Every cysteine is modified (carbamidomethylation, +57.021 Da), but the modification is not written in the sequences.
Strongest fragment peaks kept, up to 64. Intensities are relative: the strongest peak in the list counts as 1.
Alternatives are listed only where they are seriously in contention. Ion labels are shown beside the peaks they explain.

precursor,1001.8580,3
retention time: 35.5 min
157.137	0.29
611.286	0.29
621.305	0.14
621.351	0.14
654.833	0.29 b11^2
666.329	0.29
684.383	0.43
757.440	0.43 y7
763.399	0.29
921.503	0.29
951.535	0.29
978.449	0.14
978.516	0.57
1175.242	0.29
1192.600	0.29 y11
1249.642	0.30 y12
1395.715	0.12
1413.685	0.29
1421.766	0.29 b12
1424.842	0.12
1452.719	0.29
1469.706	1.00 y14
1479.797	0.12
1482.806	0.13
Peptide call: LLEYFKNDTLALIGYGSQGYGQGLNLR (low)
Neutral mass: 3002.552 Da

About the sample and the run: Conditions of this sample: organism: Schwanniomyces etchellsii; strain: CECT 11406; material: yeast cells. Proteolytic enzyme: trypsin. For these measurements the instrument was TripleTOF 6600+.